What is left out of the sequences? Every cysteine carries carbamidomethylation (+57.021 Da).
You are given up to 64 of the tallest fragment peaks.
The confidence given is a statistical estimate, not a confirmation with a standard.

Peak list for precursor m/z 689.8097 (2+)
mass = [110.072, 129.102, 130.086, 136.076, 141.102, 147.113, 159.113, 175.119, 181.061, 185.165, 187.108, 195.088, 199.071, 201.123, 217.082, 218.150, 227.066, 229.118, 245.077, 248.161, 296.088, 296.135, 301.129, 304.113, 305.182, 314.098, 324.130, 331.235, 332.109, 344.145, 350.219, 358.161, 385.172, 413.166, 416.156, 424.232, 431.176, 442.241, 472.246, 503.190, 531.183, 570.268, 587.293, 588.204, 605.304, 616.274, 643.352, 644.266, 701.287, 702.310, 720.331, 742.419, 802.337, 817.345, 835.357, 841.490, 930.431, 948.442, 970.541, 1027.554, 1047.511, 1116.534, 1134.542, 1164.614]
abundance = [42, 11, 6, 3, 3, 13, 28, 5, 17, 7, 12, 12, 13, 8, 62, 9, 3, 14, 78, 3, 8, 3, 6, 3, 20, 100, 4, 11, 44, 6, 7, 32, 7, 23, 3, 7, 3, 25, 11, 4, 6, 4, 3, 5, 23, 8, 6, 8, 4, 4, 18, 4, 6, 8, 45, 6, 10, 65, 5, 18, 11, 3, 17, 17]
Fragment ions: {"147.113": "y1 +K", "248.161": "y2 +T", "305.182": "y3 +G", "442.241": "y4 +H", "605.304": "y5 +Y", "720.331": "y6 +D", "835.357": "y7 +D", "948.442": "y8 +I", "1047.511": "y9 +V", "1134.542": "y10 +S", "245.077": "b2 +DE", "332.109": "b3 +S", "431.176": "b4 +V", "129.102": "y1-18", "130.086": "y1-17", "424.232": "y4-18", "587.293": "y5-18", "817.345": "y7-18", "930.431": "y8-18", "1116.534": "y10-18", "227.066": "b2-18", "314.098": "b3-18", "413.166": "b4-18", "217.082": "a2", "304.113": "a3", "159.113": "int SV-28", "187.108": "int SV", "195.088": "int HG", "201.123": "int ID-28", "229.118": "int ID", "296.135": "int HGT", "301.129": "int YH", "344.145": "int IDD", "416.156": "int DYH", "531.183": "int DDYH", "110.072": "immonium H", "136.076": "immonium Y"}
Suggested sequence: DESVIDDYHGTK - confident, 99%
Modified residues: none; Elemental formula: C58H87N15O24; Precursor mass error: +0.0 ppm; Matched intensity: 76%; Bonds covered: 10 of 11; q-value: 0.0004

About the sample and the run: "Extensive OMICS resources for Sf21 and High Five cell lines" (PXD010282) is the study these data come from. The study's record names Spodoptera frugiperda and Trichoplusia ni. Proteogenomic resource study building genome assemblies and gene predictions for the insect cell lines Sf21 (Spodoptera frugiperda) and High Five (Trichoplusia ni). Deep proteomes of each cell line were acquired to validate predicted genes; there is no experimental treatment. Conditions of this sample: strain: Sf21; material: cells; extract: tryptic peptides, high pH reversed-phase prefractionated; method: MaxQuant Andromeda peak list, HCD FTMS. The peptides result from digestion with trypsin. The software merged each recognised isotope cluster into one peak at charge 1.